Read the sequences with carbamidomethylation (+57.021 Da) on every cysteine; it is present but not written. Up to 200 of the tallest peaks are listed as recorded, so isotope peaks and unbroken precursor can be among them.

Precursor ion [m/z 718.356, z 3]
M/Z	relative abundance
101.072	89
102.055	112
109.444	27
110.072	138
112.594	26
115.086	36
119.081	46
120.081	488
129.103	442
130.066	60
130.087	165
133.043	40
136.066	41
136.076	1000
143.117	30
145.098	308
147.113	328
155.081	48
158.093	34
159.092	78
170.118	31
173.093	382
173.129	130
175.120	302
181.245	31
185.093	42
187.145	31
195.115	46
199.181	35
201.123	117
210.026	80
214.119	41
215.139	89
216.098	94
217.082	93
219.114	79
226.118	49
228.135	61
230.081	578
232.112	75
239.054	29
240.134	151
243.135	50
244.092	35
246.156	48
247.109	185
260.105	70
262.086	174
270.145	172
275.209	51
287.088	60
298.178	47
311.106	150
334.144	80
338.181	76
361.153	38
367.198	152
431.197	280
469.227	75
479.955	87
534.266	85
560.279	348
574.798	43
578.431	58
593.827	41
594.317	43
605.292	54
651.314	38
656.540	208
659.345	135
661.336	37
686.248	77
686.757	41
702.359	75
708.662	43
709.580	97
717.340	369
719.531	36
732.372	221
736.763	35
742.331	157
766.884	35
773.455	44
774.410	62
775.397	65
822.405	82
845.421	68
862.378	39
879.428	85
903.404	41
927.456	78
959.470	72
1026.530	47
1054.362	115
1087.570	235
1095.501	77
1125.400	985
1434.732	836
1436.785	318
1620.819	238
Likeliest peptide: no reliable match
Measured neutral mass: 2152.046 Da

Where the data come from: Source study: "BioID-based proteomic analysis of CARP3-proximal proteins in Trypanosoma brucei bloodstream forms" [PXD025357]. Sampled organism(s): Trypanosoma brucei. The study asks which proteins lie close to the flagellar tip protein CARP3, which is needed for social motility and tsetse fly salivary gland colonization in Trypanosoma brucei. The sample: material: cells; time: bloodstream form. Peptides were generated by digestion with trypsin. Which instrument? Q Exactive. The software merged each recognised isotope cluster into one peak at charge 1.